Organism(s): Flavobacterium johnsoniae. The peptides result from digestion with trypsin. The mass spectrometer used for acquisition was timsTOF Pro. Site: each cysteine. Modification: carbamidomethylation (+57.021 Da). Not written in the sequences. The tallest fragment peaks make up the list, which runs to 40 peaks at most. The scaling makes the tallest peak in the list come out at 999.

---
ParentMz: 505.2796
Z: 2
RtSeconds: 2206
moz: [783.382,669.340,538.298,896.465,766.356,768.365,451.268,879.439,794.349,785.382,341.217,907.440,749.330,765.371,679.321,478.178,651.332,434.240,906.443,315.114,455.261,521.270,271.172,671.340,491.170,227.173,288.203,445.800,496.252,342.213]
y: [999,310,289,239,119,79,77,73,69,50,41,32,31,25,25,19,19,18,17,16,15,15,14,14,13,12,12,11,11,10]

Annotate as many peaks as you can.
y(2) = 288.203 | y(3) = 451.268 | y(4) = 538.298 | y(5) = 669.340 | y(6) = 783.382 | y(7) = 896.465 | b(2) = 227.173 | b(3) = 341.217 | y(3)-NH3 = 434.240 | y(4)-NH3 = 521.270 | y(5)-H2O = 651.332 | y(6)-H2O = 765.371 | y(6)-NH3 = 766.356 | y(7)-NH3 = 879.439

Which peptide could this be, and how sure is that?
LLNMSYLR
Confidence: 99%
Runners-up: none in contention

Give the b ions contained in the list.
b2 and b3.

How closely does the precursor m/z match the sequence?
With a calculated m/z of 505.2786, the error comes to +2.0 ppm.